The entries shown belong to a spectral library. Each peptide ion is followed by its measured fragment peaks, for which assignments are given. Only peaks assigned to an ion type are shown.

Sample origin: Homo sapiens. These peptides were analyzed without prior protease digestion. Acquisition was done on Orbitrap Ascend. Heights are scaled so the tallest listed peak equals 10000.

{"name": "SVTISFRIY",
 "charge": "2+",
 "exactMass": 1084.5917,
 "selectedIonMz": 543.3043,
 "mz_values": [120.081, 136.076, 159.113, 173.129, 182.081, 187.108, 187.144, 197.128, 201.124, 215.139, 270.145, 288.156, 383.229, 441.248, 534.298, 598.334, 685.366, 791.444, 798.452, 899.499, 904.526],
 "intensity_values": [4109, 1420, 5347, 477, 1016, 1356, 2352, 235, 200, 621, 1323, 756, 441, 376, 419, 1396, 8892, 692, 3533, 10000, 506],
 "ion": ["immonium F", "immonium Y", "a2", "internal VT-CO", "y1", "b2", "internal TI-CO", "internal TI-H2O", "internal VT", "internal TI", "b3-H2O", "b3", "b4-H2O", "y7-H2O²⁺", "p-H2O²⁺", "y4", "y5", "b7", "y6", "y7", "b8"]}
Conf.: 99%

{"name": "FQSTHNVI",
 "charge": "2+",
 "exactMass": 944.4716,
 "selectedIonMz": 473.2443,
 "mz_values": [110.071, 120.081, 132.102, 213.160, 231.171, 259.108, 276.134, 308.136, 326.146, 349.156, 351.179, 353.157, 363.167, 390.704, 440.189, 452.225, 454.203, 464.730, 482.273, 573.278, 583.261, 583.321, 601.272, 652.340, 653.328, 670.354, 698.289, 715.316, 780.401, 781.387, 786.389, 797.362, 798.418, 814.383],
 "intensity_values": [653, 10000, 778, 1053, 267, 1357, 2568, 242, 909, 186, 268, 218, 178, 292, 2610, 275, 186, 205, 667, 317, 252, 201, 390, 231, 663, 3076, 1148, 5063, 366, 1431, 3184, 264, 189, 1118],
 "ion": ["immonium H", "immonium F", "y1", "y2-H2O", "y2", "b2-NH3", "b2", "internal STH-H2O", "internal STH", "b6-H2O²⁺", "internal HNV", "internal THN", "b3", "y7-H2O²⁺", "internal STHN", "internal THNV", "internal QSTH", "p-NH3²⁺", "y4", "a5", "b5-H2O", "y5", "b5", "y6-H2O", "y6-NH3", "y6", "b6-NH3", "b6", "y7-H2O", "y7-NH3", "a7", "b7-NH3", "y7", "b7"]}
Conf.: 99%

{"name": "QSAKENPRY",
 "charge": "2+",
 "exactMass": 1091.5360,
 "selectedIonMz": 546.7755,
 "mz_values": [435.234, 549.277, 678.320, 877.450, 911.471],
 "intensity_values": [2059, 4132, 4905, 5336, 10000],
 "ion": ["y3", "y4", "y5", "y7", "b8"]}
Conf.: 99%